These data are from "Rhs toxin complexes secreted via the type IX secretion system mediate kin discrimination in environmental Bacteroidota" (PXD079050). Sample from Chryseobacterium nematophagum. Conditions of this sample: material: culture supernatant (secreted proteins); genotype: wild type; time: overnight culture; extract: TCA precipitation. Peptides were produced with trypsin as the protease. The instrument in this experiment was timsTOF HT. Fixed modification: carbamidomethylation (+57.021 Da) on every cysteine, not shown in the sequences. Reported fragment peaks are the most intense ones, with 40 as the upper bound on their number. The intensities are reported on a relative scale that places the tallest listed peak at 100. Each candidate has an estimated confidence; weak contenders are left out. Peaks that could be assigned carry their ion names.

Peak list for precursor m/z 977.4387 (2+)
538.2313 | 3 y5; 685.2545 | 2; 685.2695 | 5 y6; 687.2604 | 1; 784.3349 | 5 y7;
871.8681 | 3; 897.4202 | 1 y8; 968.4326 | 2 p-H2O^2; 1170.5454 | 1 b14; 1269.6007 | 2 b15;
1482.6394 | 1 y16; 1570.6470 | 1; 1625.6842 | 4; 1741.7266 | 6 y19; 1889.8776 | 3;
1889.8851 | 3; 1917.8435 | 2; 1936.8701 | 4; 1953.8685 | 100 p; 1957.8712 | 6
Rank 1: IVDGSGGGGGGNQ[+0.9840]LVM[+15.9949]CGSSK
ID confidence: 45%
Close rivals: IVDGSGGGGGGN[+0.9840]QLVM[+15.9949]CGSSK (prob. 35%)
The peaks do not settle the modification site.
From protein: Fibrobacter succinogenes major paralogous domain-containing protein (D1632_03365, A0A3M7LE72) | Residues: 247-267 | Organism: Chryseobacterium nematophagum | Neutral mass: 1952.863 Da